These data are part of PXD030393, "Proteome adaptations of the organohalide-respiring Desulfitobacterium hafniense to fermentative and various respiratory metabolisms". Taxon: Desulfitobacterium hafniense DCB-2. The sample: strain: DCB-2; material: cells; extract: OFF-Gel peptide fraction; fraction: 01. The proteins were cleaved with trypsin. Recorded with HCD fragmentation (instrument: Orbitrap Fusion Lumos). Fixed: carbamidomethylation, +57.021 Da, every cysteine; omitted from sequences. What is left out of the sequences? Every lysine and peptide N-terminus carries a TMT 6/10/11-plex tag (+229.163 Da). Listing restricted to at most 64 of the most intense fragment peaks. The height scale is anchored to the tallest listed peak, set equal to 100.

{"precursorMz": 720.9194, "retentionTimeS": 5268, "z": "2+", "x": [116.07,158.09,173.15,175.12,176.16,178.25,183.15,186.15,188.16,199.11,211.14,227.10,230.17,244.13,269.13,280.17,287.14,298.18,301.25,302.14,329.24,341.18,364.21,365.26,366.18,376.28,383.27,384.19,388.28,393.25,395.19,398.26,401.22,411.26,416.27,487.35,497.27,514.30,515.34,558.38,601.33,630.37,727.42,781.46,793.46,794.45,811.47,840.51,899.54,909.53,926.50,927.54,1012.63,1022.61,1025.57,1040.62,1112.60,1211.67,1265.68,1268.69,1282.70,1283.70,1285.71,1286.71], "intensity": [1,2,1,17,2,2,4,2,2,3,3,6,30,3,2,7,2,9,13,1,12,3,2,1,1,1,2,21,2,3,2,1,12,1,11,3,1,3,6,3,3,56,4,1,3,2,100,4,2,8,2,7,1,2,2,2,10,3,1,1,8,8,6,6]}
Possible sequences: {"VSVDPISIPER": "almost certain, 99%"}
Modified residues: only the fixed ones
Explained intensity: 85%
Backbone bonds with an ion: 9 of 10
Protein's organism: Desulfitobacterium hafniense
Neutral mass: 1439.824 Da
Residues the ladder does not order: P9-E10
Marked peaks: y1 at 175.12, y3 at 401.22, y4 at 514.30, y5 at 601.33, y7 at 811.47, y8 at 926.50, y9 at 1025.57, y10 at 1112.60, b1 at 329.24, b2 at 416.27, b3 at 515.34, b4 at 630.37, b5 at 727.42, b6 at 840.51, b7 at 927.54, b8 at 1040.62, y1-NH3 at 158.09, y2-NH3 at 287.14, y3-NH3 at 384.19, y4-NH3 at 497.27, y7-H2O at 793.46, y7-NH3 at 794.45, b2-H2O at 398.26, b7-H2O at 909.53, b8-H2O at 1022.61, a1 at 301.25, a2 at 388.28, a3 at 487.35, a7 at 899.54, a8 at 1012.63, internal PI-CO at 183.15, internal PE-CO at 199.11, internal PI at 211.14, internal PE at 227.10, internal PIS-H2O at 280.17, internal PIS at 298.18, internal SVD at 302.14, internal PISI at 411.26, whole tag at 230.17